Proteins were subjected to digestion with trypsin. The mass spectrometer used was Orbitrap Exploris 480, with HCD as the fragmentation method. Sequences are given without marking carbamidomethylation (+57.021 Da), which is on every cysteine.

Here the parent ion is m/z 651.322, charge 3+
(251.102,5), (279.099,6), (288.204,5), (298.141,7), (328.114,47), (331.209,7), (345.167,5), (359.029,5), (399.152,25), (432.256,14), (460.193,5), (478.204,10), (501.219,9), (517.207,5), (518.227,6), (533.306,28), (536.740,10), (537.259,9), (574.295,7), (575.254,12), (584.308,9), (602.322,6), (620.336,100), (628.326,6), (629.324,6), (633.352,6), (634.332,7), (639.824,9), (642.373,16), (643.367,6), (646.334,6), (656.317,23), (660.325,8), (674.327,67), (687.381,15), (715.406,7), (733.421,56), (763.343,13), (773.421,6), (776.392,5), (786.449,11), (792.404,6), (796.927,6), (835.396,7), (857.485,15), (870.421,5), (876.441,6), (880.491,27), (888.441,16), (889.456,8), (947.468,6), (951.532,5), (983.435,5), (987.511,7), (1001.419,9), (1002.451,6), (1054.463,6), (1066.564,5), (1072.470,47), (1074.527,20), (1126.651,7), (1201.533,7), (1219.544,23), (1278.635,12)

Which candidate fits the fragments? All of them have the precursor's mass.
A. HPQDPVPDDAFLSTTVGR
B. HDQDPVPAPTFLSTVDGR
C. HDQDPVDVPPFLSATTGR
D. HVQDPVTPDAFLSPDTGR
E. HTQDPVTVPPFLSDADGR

A, namely HPQDPVPDDAFLSTTVGR.

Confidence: almost certain
Assigned peaks: 328.114 int. PDD; 331.209 y3; 345.167 b3-H2O; 399.152 int. PDDA; 432.256 y4; 460.193 b4-H2O; 478.204 b4; 501.219 b9^2; 533.306 y5; 536.740 b10^2; 575.254 b5; 602.322 y6-H2O; 620.336 y6; 639.824 y12^2; 646.334 a6; 656.317 b6-H2O; 674.327 b6; 715.406 y7-H2O; 733.421 y7; 880.491 y8; 951.532 y9; 983.435 b9-H2O; 1054.463 b10-H2O; 1066.564 y10; 1072.470 b10; 1201.533 b11-H2O; 1219.544 b11; 1278.635 y12